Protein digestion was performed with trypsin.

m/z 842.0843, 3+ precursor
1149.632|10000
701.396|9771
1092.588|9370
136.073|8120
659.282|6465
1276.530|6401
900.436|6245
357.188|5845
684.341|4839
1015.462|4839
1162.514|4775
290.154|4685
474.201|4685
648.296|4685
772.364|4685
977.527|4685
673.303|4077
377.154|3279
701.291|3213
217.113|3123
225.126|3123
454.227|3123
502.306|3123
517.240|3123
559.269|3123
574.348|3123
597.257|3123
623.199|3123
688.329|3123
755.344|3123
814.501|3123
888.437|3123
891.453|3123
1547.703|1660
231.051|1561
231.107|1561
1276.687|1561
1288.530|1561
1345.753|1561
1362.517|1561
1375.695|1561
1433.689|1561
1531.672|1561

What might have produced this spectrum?
1. APNDFNLQDFNVGDYIQAVLDR: 0.90

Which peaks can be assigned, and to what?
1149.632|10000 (y10)
701.396|9771 (y6)
1092.588|9370 (y9)
136.073|8120 (?)
659.282|6465 (b6)
1276.530|6401 (b11)
900.436|6245 (b8)
357.188|5845 (int(LQD))
684.341|4839 (y6-NH3)
1015.462|4839 (b9)
1162.514|4775 (b10)
290.154|4685 (y2)
474.201|4685 (int(PNDF))
648.296|4685 (?)
772.364|4685 (b7)
977.527|4685 (y8)
673.303|4077 (?)
377.154|3279 (int(NDF))
701.291|3213 (?)
217.113|3123 (?)
225.126|3123 (?)
454.227|3123 (?)
502.306|3123 (y4)
517.240|3123 (?)
559.269|3123 (?)
574.348|3123 (?)
597.257|3123 (?)
623.199|3123 (?)
688.329|3123 (?)
755.344|3123 (b7-NH3)
814.501|3123 (y7)
888.437|3123 (?)
891.453|3123 (?)
1547.703|1660 (b14)
231.051|1561 (?)
231.107|1561 (?)
1276.687|1561 (?)
1288.530|1561 (?)
1345.753|1561 (?)
1362.517|1561 (?)
1375.695|1561 (b12)
1433.689|1561 (?)
1531.672|1561 (?)

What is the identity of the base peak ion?
Peak at m/z 1149.632, assigned y10: the last 10 residues (GDYIQAVLDR), charge 1+.